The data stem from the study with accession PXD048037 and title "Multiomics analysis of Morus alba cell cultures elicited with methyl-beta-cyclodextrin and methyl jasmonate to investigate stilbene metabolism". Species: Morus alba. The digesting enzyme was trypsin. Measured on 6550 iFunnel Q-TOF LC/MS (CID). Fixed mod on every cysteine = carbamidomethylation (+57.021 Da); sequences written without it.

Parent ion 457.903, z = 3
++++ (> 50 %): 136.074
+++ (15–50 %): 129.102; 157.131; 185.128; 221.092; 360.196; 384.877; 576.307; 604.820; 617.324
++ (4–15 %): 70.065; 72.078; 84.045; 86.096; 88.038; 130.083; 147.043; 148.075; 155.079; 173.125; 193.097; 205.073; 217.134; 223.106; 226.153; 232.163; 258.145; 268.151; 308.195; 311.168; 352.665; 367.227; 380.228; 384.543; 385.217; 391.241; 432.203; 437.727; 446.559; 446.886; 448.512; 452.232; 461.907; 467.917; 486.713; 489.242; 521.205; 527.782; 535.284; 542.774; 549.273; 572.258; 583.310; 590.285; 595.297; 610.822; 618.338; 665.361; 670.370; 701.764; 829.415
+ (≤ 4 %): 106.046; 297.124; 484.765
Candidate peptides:
* YGPPKPDPEMIK (0.99)
Mods: none
Elemental formula: C63H98N14O18S
Theoretical neutral mass: 1370.6904 Da
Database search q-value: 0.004
From protein: NADP-dependent oxidoreductase domain-containing protein (L484_022319, W9QJ44)
Protein positions: 33-44
Measured neutral mass: 1370.687 Da
Stretches of unproven order: P4-K5, P6-D7, P8-E9, M10-K12
Labelled peaks: {"y3": 391.241, "y5": 617.324, "y7": 829.415, "y9^2+": 527.782, "y10^2+": 576.307, "y10^3+": 384.543, "y11^2+": 604.820, "b2": 221.092, "y1-18": 129.102, "a2": 193.097, "precursor-17^3+": 452.232, "int(PK)": 226.153, "int(GPPK)": 380.228, "int(PPKPD)": 535.284, "immonium P": 70.065, "immonium E-18": 84.045, "immonium L/I": 86.096, "immonium D": 88.038, "immonium Y": 136.074}